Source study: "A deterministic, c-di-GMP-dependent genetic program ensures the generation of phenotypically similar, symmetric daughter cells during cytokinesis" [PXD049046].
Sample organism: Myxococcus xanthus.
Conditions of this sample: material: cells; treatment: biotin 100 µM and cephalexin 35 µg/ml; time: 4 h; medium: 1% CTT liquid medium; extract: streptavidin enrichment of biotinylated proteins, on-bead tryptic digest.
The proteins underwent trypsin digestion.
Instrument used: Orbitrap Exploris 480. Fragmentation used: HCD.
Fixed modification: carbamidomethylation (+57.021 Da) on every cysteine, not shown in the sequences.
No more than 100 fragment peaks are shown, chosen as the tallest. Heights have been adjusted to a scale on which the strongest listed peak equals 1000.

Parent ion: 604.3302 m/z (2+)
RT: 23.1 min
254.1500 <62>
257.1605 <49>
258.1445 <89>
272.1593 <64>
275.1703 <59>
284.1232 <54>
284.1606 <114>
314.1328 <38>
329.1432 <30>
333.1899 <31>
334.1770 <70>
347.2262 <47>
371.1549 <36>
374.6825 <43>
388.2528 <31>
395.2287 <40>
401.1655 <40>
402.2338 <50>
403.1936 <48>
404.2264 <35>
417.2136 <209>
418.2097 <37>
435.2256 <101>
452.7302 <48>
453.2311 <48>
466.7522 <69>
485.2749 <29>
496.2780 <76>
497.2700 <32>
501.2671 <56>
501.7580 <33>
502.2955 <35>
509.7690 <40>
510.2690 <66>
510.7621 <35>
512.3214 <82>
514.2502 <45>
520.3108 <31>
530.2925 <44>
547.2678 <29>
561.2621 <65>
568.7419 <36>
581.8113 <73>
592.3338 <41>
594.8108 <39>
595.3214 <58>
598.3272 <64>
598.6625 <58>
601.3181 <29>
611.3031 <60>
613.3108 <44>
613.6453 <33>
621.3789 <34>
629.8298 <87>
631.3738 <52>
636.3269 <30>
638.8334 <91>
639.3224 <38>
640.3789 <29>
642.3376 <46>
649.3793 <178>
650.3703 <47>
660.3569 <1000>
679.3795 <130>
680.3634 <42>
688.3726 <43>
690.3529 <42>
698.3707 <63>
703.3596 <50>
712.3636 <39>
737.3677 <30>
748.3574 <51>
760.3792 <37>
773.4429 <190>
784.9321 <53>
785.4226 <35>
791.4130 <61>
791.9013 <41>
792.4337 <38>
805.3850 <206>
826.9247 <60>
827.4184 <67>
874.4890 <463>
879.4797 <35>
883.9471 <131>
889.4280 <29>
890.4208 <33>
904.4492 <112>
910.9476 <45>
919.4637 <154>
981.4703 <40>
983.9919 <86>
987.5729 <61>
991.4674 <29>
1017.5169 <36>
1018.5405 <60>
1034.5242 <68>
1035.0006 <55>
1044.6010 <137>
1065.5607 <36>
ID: YGITIPSESLK
Match probability: 0.99
Mods: none | Monoisotopic mass: 1206.6496 Da | Matched intensity: 35% | Bonds covered: 6 of 10 | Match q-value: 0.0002 | Source protein: Acyl carrier protein (BHS09_21170, A0A4Y6AJL4) | Location: 54-64
What each peak is:
254.1500: int(GIT-H2O)
272.1593: int(GIT)
314.1328: int(PSE)
334.1770: b3
347.2262: y3
401.1655: int(PSES)
417.2136: b4-H2O
435.2256: b4
514.2502: int(PSESL)
530.2925: b5-H2O
660.3569: y6
773.4429: y7
874.4890: y8
987.5729: y9
1044.6010: y10
Likely co-fragmented peptide: STLVGHDTFTK, 2+, precursor 603.31. Ions: y3 395.2287, y4 496.2780, b6 595.3214, y5 611.3031, y7 805.3850, y8 904.4492